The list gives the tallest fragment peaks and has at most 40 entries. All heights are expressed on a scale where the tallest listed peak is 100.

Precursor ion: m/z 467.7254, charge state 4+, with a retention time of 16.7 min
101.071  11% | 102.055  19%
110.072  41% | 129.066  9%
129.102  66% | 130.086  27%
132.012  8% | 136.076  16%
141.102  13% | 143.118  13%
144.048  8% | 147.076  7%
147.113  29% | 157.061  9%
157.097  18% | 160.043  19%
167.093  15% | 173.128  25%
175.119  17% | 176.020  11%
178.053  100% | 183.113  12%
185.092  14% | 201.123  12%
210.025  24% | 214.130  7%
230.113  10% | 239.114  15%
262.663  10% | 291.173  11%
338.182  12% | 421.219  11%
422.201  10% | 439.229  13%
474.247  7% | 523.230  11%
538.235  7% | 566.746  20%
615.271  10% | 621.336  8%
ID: TVHTLSPSSDSQH[+57.0215]GTEK (moderate); alternatively TVHTLSPSSDSQHGTE[+57.0215]K (very low)
These differ only in where the modification sits.
Neutral mass: 1866.872 Da
Peak labels for the first candidate: 101.071 immonium Q | 102.055 immonium E | 110.072 immonium H | 129.102 y1-H2O | 130.086 y1-NH3 | 147.113 y1 | 173.128 a2 | 183.113 b2-H2O | 201.123 b2 | 338.182 b3 | 421.219 b4-H2O | 422.201 y7 2+ | 439.229 b4 | 523.230 y9 2+ | 566.746 y10 2+ | 615.271 y11 2+ | 621.336 b6-H2O

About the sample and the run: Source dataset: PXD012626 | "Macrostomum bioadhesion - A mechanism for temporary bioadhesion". The biological material was derived from Macrostomum lignano. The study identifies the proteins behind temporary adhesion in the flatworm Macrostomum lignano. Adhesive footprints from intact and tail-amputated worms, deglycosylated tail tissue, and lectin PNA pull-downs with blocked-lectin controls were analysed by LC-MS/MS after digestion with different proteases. Conditions of this sample: strain: DV1; material: adhesive footprints. Digest: trypsin. Run on Q Exactive, fragmented with HCD.